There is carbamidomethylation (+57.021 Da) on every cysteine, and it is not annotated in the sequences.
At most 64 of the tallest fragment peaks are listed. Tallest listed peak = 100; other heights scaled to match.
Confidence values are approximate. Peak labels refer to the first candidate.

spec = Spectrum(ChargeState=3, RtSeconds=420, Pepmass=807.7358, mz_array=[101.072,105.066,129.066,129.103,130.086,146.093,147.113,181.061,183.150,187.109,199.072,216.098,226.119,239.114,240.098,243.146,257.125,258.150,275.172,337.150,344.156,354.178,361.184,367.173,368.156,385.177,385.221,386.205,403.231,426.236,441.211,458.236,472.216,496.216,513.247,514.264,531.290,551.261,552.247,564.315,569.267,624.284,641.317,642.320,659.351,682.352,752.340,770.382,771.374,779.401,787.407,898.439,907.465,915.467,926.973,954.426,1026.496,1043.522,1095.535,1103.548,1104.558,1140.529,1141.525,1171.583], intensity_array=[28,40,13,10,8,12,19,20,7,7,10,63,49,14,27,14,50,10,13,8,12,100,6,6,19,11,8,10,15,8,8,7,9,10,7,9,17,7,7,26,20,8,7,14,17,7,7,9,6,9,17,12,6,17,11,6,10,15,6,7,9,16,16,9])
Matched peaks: a1+ (101.072), b2-H2O+ (239.114), b2-NH3+ (240.098), b2+ (257.125), internal QQP (354.178), b3-H2O+ (367.173), b3-NH3+ (368.156), b3+ (385.177), y5+ (426.236), b4-NH3+ (496.216), b4+ (513.247), b5-NH3+ (624.284), y7+ (682.352), y8+ (779.401)
Hits:
#1 QQQQQNQHQQPTAPPQQAAAPP | very likely, 85%
Modifications: none
Chemical formula: C101H157N35O35
Calculated mass: 2420.1581 Da
Precursor error: +11.3 ppm
Backbone bonds with an ion: 6 of 21
Order not fixed by the main ion series: Q5-P14, A18-P22

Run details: This one is from Homo sapiens. Sample details: material: TG2-treated gliadin digest fraction; method: nano-LC-MS/MS Q Exactive. Peptide fragmentation: HCD.